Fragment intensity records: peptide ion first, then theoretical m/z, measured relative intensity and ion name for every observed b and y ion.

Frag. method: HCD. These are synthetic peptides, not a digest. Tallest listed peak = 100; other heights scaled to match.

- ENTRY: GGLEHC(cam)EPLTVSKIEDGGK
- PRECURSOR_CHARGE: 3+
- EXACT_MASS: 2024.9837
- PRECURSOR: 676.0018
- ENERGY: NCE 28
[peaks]
147.113|18 y(1); 204.134|6 y(2)
228.134|10 b(3); 261.156|73 y(3)
376.183|18 y(4); 392.158|9 b(7)^2
417.222|34 y(8)^2; 440.685|37 b(8)^2
466.756|26 y(9)^2; 494.236|21 b(5)
497.227|9 b(9)^2; 505.225|21 y(5)
517.280|27 y(10)^2; 547.750|35 b(10)^2
618.309|65 y(6); 622.348|33 y(12)^2
654.266|8 b(6); 746.404|23 y(7)
766.885|33 y(14)^2; 783.309|45 b(7)
825.911|10 b(15)^2; 833.436|100 y(8)
835.414|69 y(15)^2; 883.425|69 b(16)^2
899.936|9 y(16)^2; 932.505|46 y(9)
993.446|28 b(9); 1033.552|38 y(10)
1094.494|28 b(10); 1193.562|16 b(11)
END

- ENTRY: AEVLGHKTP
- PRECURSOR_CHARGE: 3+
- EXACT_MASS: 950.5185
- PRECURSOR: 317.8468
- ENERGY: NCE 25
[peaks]
116.071|100 y(1); 201.087|41 b(2)
217.118|11 y(2); 241.640|9 y(4)^2
270.150|18 y(5)^2; 326.692|24 y(6)^2
345.213|12 y(3); 376.227|31 y(7)^2
440.748|11 y(8)^2; 482.272|10 y(4)
539.294|26 y(5); 652.378|23 y(6)
END

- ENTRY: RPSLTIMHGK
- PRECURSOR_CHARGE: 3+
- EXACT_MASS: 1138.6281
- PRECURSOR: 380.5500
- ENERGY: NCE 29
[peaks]
147.113|12 y(1); 171.100|3 y(3)^2
204.134|24 y(2); 236.620|6 y(4)^2
254.161|17 b(2); 278.166|2 b(5)^2
293.163|6 y(5)^2; 341.193|100 y(3)
454.277|52 b(4); 472.234|51 y(4)
555.325|43 b(5); 585.318|24 y(5)
668.409|7 b(6); 686.365|17 y(6)
799.449|6 y(7)
END

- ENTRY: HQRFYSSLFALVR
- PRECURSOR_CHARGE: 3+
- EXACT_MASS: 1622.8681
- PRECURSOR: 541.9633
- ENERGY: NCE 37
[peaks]
175.119|49 y(1); 211.617|13 b(3)^2
266.125|7 b(2); 274.187|12 y(2)
285.151|7 b(4)^2; 303.192|2 y(5)^2
366.682|19 b(5)^2; 387.271|29 y(3)
410.198|18 b(6)^2; 422.226|5 b(3)
453.714|29 b(7)^2; 458.309|76 y(4)
510.257|15 b(8)^2; 528.298|1 y(9)^2
569.294|5 b(4); 583.791|8 b(9)^2
605.377|100 y(5); 619.309|5 b(10)^2
679.883|11 y(11)^2; 718.461|19 y(6)
732.358|5 b(5); 743.912|38 y(12)^2
805.493|18 y(7); 819.390|3 b(6)
892.525|14 y(8); 906.422|13 b(7)
1019.506|10 b(8); 1055.588|4 y(9)
1166.574|1 b(9); 1202.657|5 y(10)
1237.611|1 b(10)
END

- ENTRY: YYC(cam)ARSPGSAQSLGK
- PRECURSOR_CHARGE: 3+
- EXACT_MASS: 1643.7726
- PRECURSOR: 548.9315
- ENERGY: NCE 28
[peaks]
147.113|1 y(1); 204.134|3 y(2)
266.658|1 y(5)^2; 302.177|1 y(6)^2
317.218|1 y(3); 327.134|7 b(2)
357.655|1 b(5)^2; 401.171|1 b(6)^2
404.250|2 y(4); 422.730|2 y(9)^2
449.697|1 b(7)^2; 466.246|1 y(10)^2
478.208|1 b(8)^2; 487.165|2 b(3)
521.724|1 b(9)^2; 532.309|1 y(5)
544.296|3 y(11)^2; 557.243|1 b(10)^2
579.815|17 y(12)^2; 603.346|1 y(6)
621.272|1 b(11)^2; 659.830|100 y(13)^2
664.788|1 b(12)^2; 690.378|1 y(7)
714.303|1 b(5); 741.362|36 y(14)^2
747.400|2 y(8); 749.841|1 b(14)^2
801.335|1 b(6); 844.452|1 y(9)
931.484|1 y(10); 955.409|1 b(8)
END

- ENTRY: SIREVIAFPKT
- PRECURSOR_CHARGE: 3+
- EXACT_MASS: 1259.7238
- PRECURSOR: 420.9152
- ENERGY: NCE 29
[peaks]
120.066|2 y(1); 173.110|1 y(3)^2
201.123|3 b(2); 243.637|3 b(4)^2
246.644|3 y(4)^2; 248.160|14 y(2)
293.171|6 b(5)^2; 338.705|1 y(6)^2
345.213|91 y(3); 349.713|1 b(6)^2
357.224|12 b(3); 486.267|28 b(4)
492.282|23 y(4); 530.811|4 y(9)^2
563.319|35 y(5); 585.336|100 b(5)
676.403|6 y(6); 698.420|22 b(6)
769.457|20 b(7); 916.525|2 b(8)
END

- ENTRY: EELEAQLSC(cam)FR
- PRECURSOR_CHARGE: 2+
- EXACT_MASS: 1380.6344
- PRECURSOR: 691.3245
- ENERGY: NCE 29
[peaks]
175.119|13 y(1); 259.092|49 b(2)
322.187|8 y(2); 372.177|12 b(3)
482.218|18 y(3); 501.219|6 b(4)
562.282|5 y(9)^2; 569.250|71 y(4)
572.256|5 b(5); 682.334|78 y(5)
700.315|3 b(6); 810.393|69 y(6)
881.430|100 y(7); 1010.472|65 y(8)
1123.556|34 y(9)
END

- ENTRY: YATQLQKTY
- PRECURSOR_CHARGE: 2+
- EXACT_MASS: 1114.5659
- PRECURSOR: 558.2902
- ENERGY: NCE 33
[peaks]
182.081|50 y(1); 235.108|100 b(2)
270.145|1 y(4)^2; 283.129|43 y(2)
336.155|18 b(3); 390.716|2 y(6)^2
411.224|63 y(3); 441.240|7 y(7)^2
464.214|10 b(4); 467.753|13 b(8)^2
539.282|28 y(4); 577.298|11 b(5)
652.366|41 y(5); 705.357|5 b(6)
780.425|12 y(6); 833.452|2 b(7)
881.473|32 y(7); 934.499|11 b(8)
952.510|16 y(8)
END

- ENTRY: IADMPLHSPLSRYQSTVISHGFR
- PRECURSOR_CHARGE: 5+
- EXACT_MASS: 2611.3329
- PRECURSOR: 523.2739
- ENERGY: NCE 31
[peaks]
175.119|18 y(1); 185.128|52 b(2)
258.638|33 y(4)^2; 300.155|19 b(3)
302.154|39 y(5)^2; 322.187|4 y(2)
358.696|23 y(6)^2; 379.209|53 y(3)
389.699|4 b(7)^2; 408.230|8 y(7)^2
433.215|5 b(8)^2; 502.270|10 y(9)^2
516.268|47 y(4); 528.249|8 b(5)
583.313|42 y(15)^3; 603.300|100 y(5)
612.323|63 y(16)^3; 658.010|66 y(17)^3
695.704|16 y(18)^3; 716.384|44 y(6)
728.055|71 y(19)^3; 769.397|9 y(13)^2
771.736|7 y(20)^3; 810.078|5 y(21)^3
815.452|8 y(7); 825.939|8 y(14)^2
874.466|38 y(15)^2; 917.982|28 y(16)^2
986.511|7 y(17)^2
END

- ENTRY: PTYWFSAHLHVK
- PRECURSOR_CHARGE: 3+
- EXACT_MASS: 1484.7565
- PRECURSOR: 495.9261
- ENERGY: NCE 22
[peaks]
147.113|14 y(1); 199.108|25 b(2)
246.181|8 y(2); 317.195|12 y(5)^2
352.714|2 y(6)^2; 362.171|2 b(3)
383.240|5 y(3); 396.230|6 y(7)^2
469.764|8 y(8)^2; 548.250|3 b(4)
552.269|2 b(9)^2; 562.804|26 y(9)^2
620.799|22 b(10)^2; 633.383|10 y(5)
644.335|100 y(10)^2; 670.333|14 b(11)^2
694.859|83 y(11)^2; 704.420|6 y(6)
791.452|10 y(7); 938.521|7 y(8)
1124.600|1 y(9)
END

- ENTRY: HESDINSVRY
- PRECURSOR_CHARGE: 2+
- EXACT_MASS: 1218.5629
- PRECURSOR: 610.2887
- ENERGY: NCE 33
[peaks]
182.081|2 y(1); 267.109|76 b(2)
338.182|5 y(2); 354.141|4 b(3)
392.167|1 b(7)^2; 437.251|3 y(3)
469.168|12 b(4); 519.752|8 b(9)^2
524.283|5 y(4); 582.252|4 b(5)
638.326|13 y(5); 696.295|3 b(6)
751.410|37 y(6); 783.327|3 b(7)
866.437|13 y(7); 882.395|1 b(8)
953.469|100 y(8); 1082.511|63 y(9)
END

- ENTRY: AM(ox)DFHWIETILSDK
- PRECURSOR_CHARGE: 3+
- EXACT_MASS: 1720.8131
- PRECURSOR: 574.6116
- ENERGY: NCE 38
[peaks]
147.113|40 y(1); 175.090|1 y(3)^2
219.080|12 b(2); 262.140|48 y(2)
309.621|3 b(5)^2; 334.107|11 b(3)
349.172|100 y(3); 402.660|8 b(6)^2
459.202|1 b(7)^2; 462.256|84 y(4)
481.175|4 b(4); 523.724|1 b(8)^2
574.247|1 b(9)^2; 575.340|29 y(5)
618.234|29 b(5); 621.330|12 y(10)^2
676.388|34 y(6); 694.864|3 y(11)^2
752.378|4 y(12)^2; 804.313|13 b(6)
805.430|36 y(7); 825.895|2 y(13)^2
917.397|5 b(7); 918.514|24 y(8)
1046.440|4 b(8); 1104.594|18 y(9)
1147.488|2 b(9); 1241.652|2 y(10)
END